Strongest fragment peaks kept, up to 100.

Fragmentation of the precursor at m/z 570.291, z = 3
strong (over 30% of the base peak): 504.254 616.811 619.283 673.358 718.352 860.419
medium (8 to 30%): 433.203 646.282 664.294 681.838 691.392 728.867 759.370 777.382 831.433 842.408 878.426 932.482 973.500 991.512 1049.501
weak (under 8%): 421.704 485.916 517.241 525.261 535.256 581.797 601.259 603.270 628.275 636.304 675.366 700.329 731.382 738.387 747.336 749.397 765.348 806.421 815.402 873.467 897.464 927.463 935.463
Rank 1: EKGGYEITIVDASNGR (very likely, 90%)
Theoretical neutral mass: 1707.8428 Da
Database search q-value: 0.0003
Neutral mass: 1707.851 Da
Order not shown by the fragments: E1-Y5, A12-R16
Matched peaks:
| m/z | ion |
|---|---|
| 504.254 | y5 |
| 619.283 | y6 |
| 718.352 | y7 |
| 831.433 | y8 |
| 932.482 | y9 |
| 535.256 | b5 |
| 664.294 | b6 |
| 777.382 | b7 |
| 878.426 | b8 |
| 991.512 | b9 |
| 517.241 | b5-H2O |
| 646.282 | b6-H2O |
| 759.370 | b7-H2O |
| 860.419 | b8-H2O |
| 973.500 | b9-H2O |
| 636.304 | a6 |

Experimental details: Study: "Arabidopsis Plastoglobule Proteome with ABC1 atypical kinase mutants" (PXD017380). The origin of the sample is Arabidopsis thaliana. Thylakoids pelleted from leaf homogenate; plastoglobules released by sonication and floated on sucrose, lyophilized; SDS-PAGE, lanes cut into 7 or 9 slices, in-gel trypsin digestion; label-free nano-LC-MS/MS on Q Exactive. Sample details: strain: Col-0; time: 2.5 weeks growth; medium: soil, 16 hour photoperiod. The sample was digested using trypsin. The experiment used Q Exactive as its mass spectrometer.